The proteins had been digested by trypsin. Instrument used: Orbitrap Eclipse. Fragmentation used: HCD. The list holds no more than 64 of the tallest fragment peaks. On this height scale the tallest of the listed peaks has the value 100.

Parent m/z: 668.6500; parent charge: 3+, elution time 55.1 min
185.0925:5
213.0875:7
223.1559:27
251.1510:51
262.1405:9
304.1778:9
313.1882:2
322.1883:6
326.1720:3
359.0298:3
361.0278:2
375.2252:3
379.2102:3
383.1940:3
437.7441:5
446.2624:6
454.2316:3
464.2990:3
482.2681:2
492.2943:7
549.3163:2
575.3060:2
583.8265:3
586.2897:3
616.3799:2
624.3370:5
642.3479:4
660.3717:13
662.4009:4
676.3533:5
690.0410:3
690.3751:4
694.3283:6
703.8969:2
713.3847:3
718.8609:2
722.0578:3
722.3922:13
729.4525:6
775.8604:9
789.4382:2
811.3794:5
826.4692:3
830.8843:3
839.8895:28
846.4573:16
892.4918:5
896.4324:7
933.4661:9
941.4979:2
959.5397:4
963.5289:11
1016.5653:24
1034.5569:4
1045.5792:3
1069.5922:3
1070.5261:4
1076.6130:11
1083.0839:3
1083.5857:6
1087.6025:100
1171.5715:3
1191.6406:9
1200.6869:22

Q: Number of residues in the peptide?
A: Length: 18 residues.

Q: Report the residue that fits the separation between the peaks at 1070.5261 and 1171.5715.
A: Observed difference: 101.0454. Matching residue: threonine (T). Residue mass: 101.0477.

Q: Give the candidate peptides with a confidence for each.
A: DPLGAYSETHSDDITQVR
Confidence: 99%

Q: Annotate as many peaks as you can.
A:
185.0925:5 a2
213.0875:7 b2
223.1559:27 unassigned
251.1510:51 unassigned
262.1405:9 unassigned
304.1778:9 unassigned
313.1882:2 unassigned
322.1883:6 unassigned
326.1720:3 b3
359.0298:3 unassigned
361.0278:2 unassigned
375.2252:3 unassigned
379.2102:3 unassigned
383.1940:3 b4
437.7441:5 unassigned
446.2624:6 unassigned
454.2316:3 b5
464.2990:3 unassigned
482.2681:2 unassigned
492.2943:7 unassigned
549.3163:2 unassigned
575.3060:2 unassigned
583.8265:3 unassigned
586.2897:3 y10 2+
616.3799:2 y5
624.3370:5 unassigned
642.3479:4 unassigned
660.3717:13 unassigned
662.4009:4 unassigned
676.3533:5 unassigned
690.0410:3 unassigned
690.3751:4 unassigned
694.3283:6 y12 2+
703.8969:2 unassigned
713.3847:3 unassigned
718.8609:2 unassigned
722.0578:3 unassigned
722.3922:13 unassigned
729.4525:6 unassigned
775.8604:9 y13 2+
789.4382:2 unassigned
811.3794:5 y14 2+
826.4692:3 unassigned
830.8843:3 y15-H2O 2+
839.8895:28 y15 2+
846.4573:16 unassigned
892.4918:5 unassigned
896.4324:7 y16 2+
933.4661:9 y8
941.4979:2 unassigned
959.5397:4 unassigned
963.5289:11 unassigned
1016.5653:24 unassigned
1034.5569:4 unassigned
1045.5792:3 unassigned
1069.5922:3 unassigned
1070.5261:4 y9
1076.6130:11 unassigned
1083.0839:3 unassigned
1083.5857:6 unassigned
1087.6025:100 unassigned
1171.5715:3 y10
1191.6406:9 unassigned
1200.6869:22 unassigned
Probable co-eluting peptide: HLAGLGLTEAIDK (2+), giving b2 251.1510, y2 262.1405, b3 322.1883, y3 375.2252, b4 379.2102, y4 446.2624, b5 492.2943, b6 549.3163, y5 575.3060, b7 662.4009, y6 676.3533, y7 789.4382, y8 846.4573, b9 892.4918, y9 959.5397, b10 963.5289, y10 1016.5653, b11 1076.6130, y11 1087.6025, b12 1191.6406, y12 1200.6869